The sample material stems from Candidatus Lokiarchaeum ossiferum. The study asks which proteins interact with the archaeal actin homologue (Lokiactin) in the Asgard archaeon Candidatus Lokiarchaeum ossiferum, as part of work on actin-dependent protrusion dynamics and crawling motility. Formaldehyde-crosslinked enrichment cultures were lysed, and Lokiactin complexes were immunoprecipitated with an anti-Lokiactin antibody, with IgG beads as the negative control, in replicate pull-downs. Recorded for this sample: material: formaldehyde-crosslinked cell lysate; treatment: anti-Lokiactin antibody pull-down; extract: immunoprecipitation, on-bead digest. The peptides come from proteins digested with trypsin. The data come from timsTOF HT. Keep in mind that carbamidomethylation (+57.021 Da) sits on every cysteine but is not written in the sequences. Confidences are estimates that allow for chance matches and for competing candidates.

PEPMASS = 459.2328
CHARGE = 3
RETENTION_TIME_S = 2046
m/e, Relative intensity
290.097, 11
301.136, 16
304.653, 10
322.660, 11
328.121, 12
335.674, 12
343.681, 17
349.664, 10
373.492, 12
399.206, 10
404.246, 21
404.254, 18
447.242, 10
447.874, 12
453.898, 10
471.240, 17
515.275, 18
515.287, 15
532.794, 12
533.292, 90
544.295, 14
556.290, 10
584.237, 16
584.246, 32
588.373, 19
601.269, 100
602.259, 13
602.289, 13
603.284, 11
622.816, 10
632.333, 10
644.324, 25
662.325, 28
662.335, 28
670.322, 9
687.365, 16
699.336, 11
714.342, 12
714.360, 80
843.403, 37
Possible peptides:
1. WREELEESLGK [probable, 90%]
Chemical formula: C60H94N16O21 | Precursor error: -1.0 ppm | Bond coverage: 4 of 10 | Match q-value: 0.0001 | Stretches of unproven order: W1-E4, S8-K11
Peak annotations:
y(4) 404.254
y(5) +E 533.292
y(6) +E 662.335
b(4) 601.269
b(4)++ 301.136
b(5) +L 714.360
b(6) +E 843.403
y(5)-H2O 515.287
y(6)-H2O 644.324
y(6)-H2O++ 322.660
b(4)-NH3 584.246